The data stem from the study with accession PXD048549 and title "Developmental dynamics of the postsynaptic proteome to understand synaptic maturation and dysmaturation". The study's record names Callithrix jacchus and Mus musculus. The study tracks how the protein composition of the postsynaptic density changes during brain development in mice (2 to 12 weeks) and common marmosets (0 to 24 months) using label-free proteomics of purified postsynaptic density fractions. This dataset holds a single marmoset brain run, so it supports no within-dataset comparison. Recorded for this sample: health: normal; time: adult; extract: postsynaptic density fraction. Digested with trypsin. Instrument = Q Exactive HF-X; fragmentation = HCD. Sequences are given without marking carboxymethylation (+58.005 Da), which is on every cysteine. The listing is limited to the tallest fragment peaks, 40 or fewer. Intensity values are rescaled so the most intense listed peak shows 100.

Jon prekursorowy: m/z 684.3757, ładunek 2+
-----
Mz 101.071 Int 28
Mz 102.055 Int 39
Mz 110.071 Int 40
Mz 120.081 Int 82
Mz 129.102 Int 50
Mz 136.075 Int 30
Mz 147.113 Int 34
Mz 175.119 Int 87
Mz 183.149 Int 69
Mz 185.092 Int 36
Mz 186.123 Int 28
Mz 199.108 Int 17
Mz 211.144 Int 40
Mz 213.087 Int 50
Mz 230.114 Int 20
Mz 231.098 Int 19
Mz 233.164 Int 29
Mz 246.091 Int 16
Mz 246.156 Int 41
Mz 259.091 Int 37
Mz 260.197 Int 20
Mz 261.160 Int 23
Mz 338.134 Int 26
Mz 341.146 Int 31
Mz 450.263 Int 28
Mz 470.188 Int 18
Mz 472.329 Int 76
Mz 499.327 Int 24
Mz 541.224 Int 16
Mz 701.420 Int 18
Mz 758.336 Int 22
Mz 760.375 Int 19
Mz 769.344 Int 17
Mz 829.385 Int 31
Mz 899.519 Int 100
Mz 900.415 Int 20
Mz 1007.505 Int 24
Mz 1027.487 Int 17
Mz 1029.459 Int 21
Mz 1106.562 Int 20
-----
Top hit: EEPLPTTTPAAIK
ID confidence: very high
Modifications: none; Chemical formula: C61H102N14O21; Monoisotopic mass: 1366.7344 Da; Precursor error: +1.8 ppm; Intensity explained: 29%; Source protein: Bassoon presynaptic cytomatrix protein (BSN, F6T4B8); Residues: 2313-2325; Species: Callithrix jacchus; Observed mass: 1366.737 Da; Residues the ladder does not order: P3-L4, P5-T6, P9-A11
What each peak is: a_1 102.055; y_1-18 129.102; y_1 147.113; a_2 231.098; b_2 259.091; y_2 260.197; b_3-18 338.134; y_9^2 450.263; y_5 499.327; y_7 701.420; y_9 899.519